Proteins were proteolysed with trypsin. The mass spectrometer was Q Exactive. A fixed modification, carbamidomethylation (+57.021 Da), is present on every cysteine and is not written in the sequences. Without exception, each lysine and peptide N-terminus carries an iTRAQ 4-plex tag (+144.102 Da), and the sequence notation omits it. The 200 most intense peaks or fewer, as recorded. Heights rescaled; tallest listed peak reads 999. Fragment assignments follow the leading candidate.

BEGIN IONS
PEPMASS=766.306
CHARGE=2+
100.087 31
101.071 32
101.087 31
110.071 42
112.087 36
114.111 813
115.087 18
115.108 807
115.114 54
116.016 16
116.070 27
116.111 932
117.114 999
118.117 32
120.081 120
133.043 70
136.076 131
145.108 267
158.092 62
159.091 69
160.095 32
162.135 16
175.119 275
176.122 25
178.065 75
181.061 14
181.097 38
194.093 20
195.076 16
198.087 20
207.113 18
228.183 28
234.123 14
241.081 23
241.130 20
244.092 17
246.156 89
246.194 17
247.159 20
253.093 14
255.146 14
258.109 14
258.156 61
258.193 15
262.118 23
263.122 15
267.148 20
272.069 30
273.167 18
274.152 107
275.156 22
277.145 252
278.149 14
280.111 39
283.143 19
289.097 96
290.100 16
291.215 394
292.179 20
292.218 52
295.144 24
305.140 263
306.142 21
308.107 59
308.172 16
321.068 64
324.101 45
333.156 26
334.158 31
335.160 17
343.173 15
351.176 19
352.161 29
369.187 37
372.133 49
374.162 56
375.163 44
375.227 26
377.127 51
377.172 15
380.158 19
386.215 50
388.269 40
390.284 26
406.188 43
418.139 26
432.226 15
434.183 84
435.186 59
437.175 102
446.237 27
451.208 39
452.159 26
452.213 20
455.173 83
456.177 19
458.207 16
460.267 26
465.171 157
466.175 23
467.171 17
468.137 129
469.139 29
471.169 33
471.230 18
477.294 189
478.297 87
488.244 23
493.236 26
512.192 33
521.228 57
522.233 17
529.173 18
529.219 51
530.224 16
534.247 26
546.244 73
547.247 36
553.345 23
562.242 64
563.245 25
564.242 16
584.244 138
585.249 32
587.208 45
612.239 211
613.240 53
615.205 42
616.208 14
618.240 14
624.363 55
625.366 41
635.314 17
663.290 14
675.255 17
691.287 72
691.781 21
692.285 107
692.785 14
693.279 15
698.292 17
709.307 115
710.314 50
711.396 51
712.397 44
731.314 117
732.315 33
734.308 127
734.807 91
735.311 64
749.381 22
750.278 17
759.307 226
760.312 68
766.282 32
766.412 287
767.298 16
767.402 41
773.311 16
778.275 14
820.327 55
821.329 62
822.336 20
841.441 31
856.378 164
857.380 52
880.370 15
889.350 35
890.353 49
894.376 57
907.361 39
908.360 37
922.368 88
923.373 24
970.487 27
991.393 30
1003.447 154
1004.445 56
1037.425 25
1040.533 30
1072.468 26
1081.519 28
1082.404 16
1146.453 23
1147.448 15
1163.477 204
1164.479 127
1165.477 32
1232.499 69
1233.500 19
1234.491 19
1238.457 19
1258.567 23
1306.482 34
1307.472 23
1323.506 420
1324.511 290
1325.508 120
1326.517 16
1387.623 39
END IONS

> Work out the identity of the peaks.
imm Q	101.071
imm R-NH3	112.087
reporter	114.111
reporter	115.108
reporter	115.114
reporter	116.111
reporter	117.114
reporter iso1	118.117
imm F	120.081
imm C(cam)	133.043
imm Y	136.076
intact tag	145.108
y1-NH3	158.092
y1	175.119
y1 iso1	176.122
y2-CH4SO	258.156
a1	277.145
a1 iso1	278.149
b1	305.140
b1 iso1	306.142
y3-CH4SO	386.215
a2	437.175
int(YCQ)	452.159
int(CFF)	455.173
int(CFF) iso1	456.177
int(FFY)	458.207
b2	465.171
b2 iso1	466.175
int(FYC)	471.169
y4-CH4SO	546.244
y4-CH4SO iso1	547.247
a3	584.244
a3 iso1	585.249
b3	612.239
b3 iso1	613.240
int(CFFY)	618.240
y5-CH4SO	709.307
y5-CH4SO iso1	710.314
a4	731.314
a4 iso1	732.315
precursor-CH4SO²⁺	734.308
precursor-CH4SO²⁺ iso1	734.807
precursor-CH4SO²⁺ iso2	735.311
b4	759.307
b4 iso1	760.312
y5	773.311
y6-CH4SO	856.378
y6-CH4SO iso1	857.380
a5	894.376
b5	922.368
b5 iso1	923.373
y7-CH4SO	1003.447
y7-CH4SO iso1	1004.445
b6	1082.404
y8-CH4SO	1163.477
y8-CH4SO iso1	1164.479
y8-CH4SO iso2	1165.477

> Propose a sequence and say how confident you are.
CCFFYCQM(+15.99)R
Confidence in the match: 99%
Not ruled out: none

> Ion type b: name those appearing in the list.
b1, b2, b3, b4, b5 and b6.

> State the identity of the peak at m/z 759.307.
At m/z 759.307 the ion is b4, which denotes the first 4 residues (CCFF), charge 1+.

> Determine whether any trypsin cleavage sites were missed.
The peptide contains none.

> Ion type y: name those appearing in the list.
y1 and y5.